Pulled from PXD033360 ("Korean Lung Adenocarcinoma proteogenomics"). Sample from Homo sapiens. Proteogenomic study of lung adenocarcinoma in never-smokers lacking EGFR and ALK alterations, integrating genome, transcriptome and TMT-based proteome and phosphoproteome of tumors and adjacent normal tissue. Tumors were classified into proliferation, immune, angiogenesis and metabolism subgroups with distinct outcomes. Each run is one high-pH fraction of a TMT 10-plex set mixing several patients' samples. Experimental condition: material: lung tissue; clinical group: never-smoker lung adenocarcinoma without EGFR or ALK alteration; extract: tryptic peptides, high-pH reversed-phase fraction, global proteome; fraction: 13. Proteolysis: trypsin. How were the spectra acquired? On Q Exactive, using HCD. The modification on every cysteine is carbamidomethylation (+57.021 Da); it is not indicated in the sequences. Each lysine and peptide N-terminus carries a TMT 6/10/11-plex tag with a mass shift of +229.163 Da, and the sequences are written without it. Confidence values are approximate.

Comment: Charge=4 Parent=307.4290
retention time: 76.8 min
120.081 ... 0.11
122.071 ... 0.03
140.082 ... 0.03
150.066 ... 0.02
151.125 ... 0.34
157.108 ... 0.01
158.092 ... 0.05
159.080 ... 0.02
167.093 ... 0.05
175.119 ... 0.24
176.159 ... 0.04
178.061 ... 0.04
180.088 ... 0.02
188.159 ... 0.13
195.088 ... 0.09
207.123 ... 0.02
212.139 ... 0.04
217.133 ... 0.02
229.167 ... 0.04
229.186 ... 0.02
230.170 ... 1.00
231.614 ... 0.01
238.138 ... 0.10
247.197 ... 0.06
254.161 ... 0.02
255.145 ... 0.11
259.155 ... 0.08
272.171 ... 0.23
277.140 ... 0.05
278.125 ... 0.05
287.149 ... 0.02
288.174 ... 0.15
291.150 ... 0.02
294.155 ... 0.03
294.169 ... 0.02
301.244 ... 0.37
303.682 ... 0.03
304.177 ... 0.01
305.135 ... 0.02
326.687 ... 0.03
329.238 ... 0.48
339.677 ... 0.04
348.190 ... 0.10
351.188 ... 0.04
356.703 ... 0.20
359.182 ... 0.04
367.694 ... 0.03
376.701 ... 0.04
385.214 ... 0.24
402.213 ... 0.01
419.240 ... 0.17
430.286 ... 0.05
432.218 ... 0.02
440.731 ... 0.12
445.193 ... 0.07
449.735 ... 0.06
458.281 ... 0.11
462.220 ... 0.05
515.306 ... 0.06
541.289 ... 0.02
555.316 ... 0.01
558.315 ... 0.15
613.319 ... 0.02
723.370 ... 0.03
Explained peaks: 175.119 = y1 +R, 272.171 = y2 +P, 419.240 = y3 +F, 288.174 = y4++ +R, 356.703 = y5++ +H, 238.138 = y5+++, 385.214 = y6++ +G, 449.735 = y7++ +E, 329.238 = b1 +V, 458.281 = b2 +E, 515.306 = b3 +G, 326.687 = b4++ +H, 157.108 = y1-H2O, 158.092 = y1-NH3, 254.161 = y2-H2O, 255.145 = y2-NH3, 402.213 = y3-NH3, 558.315 = y4-NH3, 348.190 = y5-NH3++, 376.701 = y6-NH3++, 440.731 = y7-H2O++, 301.244 = a1, 430.286 = a2, 167.093 = internal-GH-CO, 195.088 = internal-GH, 294.169 = internal-HR, 304.177 = internal-RF, 351.188 = internal-GHR, 120.081 = imm F, 230.170 = cleaved tag
Match: VEGHRFPR
Conf.: 0.99
Other contenders: nothing close
Modifications: only the fixed ones; Calculated monoisotopic mass: 1225.6883 Da; Precursor mass error: -1.1 ppm; Share of listed intensity explained: 75%; Protein's organism: Homo sapiens; Neutral mass: 1225.687 Da